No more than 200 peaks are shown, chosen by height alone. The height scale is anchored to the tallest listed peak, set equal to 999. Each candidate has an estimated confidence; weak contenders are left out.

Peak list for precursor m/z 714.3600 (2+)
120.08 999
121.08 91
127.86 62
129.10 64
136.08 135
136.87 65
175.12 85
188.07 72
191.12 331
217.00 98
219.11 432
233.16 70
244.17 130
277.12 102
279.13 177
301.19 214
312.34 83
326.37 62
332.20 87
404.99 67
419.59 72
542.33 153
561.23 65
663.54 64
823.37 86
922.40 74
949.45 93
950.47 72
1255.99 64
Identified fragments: 244.17 = y2, 301.19 = y3, 542.33 = y5, 219.11 = b2, 332.20 = b3, 129.10 = y1-H2O, 191.12 = a2, 277.12 = internal-FE, 120.08 = immonium F, 136.08 = immonium Y, 121.08 = immonium F 13C
Match: FALFEYDIQGPK
Est. probability: 90%
Monoisotopic mass: 1426.7133 Da
Explained intensity: 66%
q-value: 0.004
Source protein: Membrane-anchored cell surface protein (PROFUN_13297, A0A2P6N4Q1)
Location: 1255-1266
Residues the ladder does not order: F1-A2, F4-D7, I8-Q9, P11-K12

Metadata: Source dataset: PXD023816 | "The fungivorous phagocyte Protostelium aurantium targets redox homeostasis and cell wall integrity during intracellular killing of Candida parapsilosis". Species listed for the study: Lodderomyces parapsilosis and Planoprotostelium fungivorum. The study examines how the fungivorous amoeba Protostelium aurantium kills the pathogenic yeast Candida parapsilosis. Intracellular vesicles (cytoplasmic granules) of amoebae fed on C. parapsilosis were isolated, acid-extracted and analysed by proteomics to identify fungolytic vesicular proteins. The sample: material: amoeba trophozoite cytoplasmic granules; medium: 2 mM phosphate buffer with Candida parapsilosis as food; extract: 2% acetic acid extract of membrane pellet, 10 kDa concentrated. The proteins were cleaved with trypsin. The instrument used was Q Exactive HF.